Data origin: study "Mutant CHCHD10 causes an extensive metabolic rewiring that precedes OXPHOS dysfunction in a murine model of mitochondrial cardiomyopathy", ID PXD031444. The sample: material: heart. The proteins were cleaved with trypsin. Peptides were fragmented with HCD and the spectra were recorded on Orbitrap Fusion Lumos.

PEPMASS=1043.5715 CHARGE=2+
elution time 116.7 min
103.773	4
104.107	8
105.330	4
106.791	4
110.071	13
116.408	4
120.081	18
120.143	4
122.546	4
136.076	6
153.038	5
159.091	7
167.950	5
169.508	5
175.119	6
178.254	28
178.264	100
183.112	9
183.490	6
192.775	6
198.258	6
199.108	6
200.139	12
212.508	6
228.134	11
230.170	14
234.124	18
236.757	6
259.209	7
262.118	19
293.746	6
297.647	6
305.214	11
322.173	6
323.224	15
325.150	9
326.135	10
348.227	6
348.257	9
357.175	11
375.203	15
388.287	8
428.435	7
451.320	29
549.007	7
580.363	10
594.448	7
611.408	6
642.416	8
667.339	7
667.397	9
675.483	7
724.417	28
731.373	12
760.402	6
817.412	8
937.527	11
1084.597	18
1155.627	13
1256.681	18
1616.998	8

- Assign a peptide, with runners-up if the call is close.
  NFLENLVTAFNVGSEK[TMTpro] (90%)

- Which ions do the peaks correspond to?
  451.320 y_1, 580.363 y_2, 667.397 y_3, 724.417 y_4, 937.527 y_6, 1084.597 y_7, 1155.627 y_8, 1256.681 y_9, 262.118 b_2, 375.203 b_3, 731.373 b_6, 234.124 a_2, 357.175 internal LEN, 120.081 Imm-F, 305.214 intact tag

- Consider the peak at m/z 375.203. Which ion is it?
  The peak at m/z 375.203 comes from b_3, that is, the first 3 residues (NFL), charge 1+.

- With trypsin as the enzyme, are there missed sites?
  No, none.